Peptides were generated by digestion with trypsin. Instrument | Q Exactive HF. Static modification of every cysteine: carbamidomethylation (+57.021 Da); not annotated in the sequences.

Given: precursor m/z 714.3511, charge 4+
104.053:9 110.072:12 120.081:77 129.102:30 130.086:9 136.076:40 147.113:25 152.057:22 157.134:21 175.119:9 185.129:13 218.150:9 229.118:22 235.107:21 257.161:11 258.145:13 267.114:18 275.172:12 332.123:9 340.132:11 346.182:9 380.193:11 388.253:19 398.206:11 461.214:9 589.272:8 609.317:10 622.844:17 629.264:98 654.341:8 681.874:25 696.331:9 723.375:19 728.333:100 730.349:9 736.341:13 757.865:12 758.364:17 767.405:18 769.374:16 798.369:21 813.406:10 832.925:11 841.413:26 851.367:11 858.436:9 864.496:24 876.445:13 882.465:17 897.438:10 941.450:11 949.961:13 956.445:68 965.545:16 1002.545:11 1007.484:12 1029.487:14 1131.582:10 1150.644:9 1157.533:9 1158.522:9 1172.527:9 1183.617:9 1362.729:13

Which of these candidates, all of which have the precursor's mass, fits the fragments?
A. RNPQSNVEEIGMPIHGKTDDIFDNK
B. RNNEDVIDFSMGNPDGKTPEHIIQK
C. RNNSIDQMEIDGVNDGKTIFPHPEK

B: RNNEDVIDFSMGNPDGKTPEHIIQK.

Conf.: 99%
Identified fragments: {"b6": 728.333, "b5": 629.264, "immonium F": 120.081, "b8": 956.445, "y1-H2O": 129.102, "b7": 841.413, "y1": 147.113, "y12++": 681.874, "y7": 864.496, "internal ID": 229.118, "internal FS": 235.107, "y3": 388.253, "y14++": 767.405, "y8": 965.545, "y16++": 876.445, "y12": 1362.729, "y2-NH3": 258.145, "y17++": 949.961, "y18++": 1007.484, "immonium H": 110.072, "y2": 275.172, "internal EHI": 380.193, "y15++": 832.925, "y17-NH3++": 941.450, "y2-H2O": 257.161, "internal PDGK": 398.206, "y10": 1150.644, "b10-H2O": 1172.527, "immonium M": 104.053, "y1-NH3": 130.086}